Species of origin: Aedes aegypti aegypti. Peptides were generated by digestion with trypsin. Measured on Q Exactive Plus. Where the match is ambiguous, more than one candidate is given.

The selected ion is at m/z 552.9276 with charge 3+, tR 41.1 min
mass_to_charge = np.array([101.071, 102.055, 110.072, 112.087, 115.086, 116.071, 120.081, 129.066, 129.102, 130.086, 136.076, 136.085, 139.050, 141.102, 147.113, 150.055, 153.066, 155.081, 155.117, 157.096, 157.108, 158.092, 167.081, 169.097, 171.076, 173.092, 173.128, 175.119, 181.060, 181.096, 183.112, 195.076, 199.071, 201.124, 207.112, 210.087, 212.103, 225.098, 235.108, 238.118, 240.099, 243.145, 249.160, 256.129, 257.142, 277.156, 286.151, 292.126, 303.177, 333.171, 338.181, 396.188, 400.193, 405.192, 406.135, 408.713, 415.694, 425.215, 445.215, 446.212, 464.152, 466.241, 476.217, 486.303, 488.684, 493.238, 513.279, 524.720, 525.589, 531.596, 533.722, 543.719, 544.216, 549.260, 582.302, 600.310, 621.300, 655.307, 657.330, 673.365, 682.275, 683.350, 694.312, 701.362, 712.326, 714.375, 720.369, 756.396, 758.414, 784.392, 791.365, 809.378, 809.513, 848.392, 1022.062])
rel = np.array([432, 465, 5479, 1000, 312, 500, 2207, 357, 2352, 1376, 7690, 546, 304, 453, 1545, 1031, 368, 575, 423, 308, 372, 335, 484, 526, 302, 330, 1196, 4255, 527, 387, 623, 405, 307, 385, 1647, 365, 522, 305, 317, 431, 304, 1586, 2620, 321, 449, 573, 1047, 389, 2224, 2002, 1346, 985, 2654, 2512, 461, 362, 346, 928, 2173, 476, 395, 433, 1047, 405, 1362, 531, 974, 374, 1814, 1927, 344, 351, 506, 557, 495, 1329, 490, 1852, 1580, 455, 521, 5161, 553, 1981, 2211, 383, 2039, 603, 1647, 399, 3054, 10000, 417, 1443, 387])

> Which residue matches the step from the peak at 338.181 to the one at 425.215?
The observed gap, 87.034, agrees with the residue mass of serine (S), 87.032.

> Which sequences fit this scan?
1. RQDISTM(ox)PGTESYR	0.99

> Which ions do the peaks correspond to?
101.071	immonium Q
102.055	immonium E
112.087	immonium R-NH3
136.076	immonium Y
155.081	int. PG
157.108	y1-H2O+
158.092	y1-NH3+
173.128	int. IS-CO
175.119	y1+
183.112	int. IS-H2O
201.124	int. IS
238.118	int. PGT-H2O
256.129	int. PGT
257.142	b4++
338.181	y2+
396.188	y7-H2O++
400.193	b3+
405.192	y7++
415.694	b7-H2O++
425.215	y3+
513.279	b4+
531.596	precursor-CH4SO+++
582.302	b5-H2O+
600.310	b5+
655.307	y5+
673.365	a6+
683.350	b6-H2O+
694.312	y6-H2O+
701.362	b6+
712.326	y6+
784.392	b7-CH4SO+
791.365	y7-H2O+
809.378	y7+
848.392	b7+

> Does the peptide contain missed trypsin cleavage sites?
1 left uncut: after R1.

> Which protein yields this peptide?
AAEL013492-PA (PPO5, Q16IZ1), residues 564 to 577.

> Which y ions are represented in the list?
y1, y2, y3, y5, y6 and y7.

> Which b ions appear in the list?
b3, b4, b5, b6 and b7.